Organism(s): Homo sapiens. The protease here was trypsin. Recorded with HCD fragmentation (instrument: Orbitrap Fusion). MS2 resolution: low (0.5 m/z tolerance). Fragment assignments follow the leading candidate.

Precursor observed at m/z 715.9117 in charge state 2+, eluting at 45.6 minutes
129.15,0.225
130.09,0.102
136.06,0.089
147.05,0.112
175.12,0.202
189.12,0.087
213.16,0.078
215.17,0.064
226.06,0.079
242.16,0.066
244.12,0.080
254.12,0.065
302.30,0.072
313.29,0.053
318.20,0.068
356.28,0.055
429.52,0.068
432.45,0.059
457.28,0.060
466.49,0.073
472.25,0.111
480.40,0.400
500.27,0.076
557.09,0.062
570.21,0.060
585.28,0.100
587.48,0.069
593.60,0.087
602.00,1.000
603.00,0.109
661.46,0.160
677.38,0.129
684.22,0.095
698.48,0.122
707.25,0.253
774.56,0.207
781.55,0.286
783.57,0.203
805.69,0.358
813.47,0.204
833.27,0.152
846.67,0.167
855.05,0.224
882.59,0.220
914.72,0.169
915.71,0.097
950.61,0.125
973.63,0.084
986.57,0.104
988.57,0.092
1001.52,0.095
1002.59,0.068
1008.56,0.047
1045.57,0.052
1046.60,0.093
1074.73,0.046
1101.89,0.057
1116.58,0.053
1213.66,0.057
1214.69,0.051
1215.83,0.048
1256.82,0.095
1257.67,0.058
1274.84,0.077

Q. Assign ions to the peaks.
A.
602.00,y10^2
480.40,y8^2
707.25,precursor-H2O^2
175.12,y1
846.67,y7
472.25,b4
585.28,b5
1256.82,b11
684.22,b6
432.45,y3
1257.67,b11 iso1
313.29,y2-H2O
1074.73,y9

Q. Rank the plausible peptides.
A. LDKDIVALMTRR
Estimated confidence: 0.99
Other contenders: none found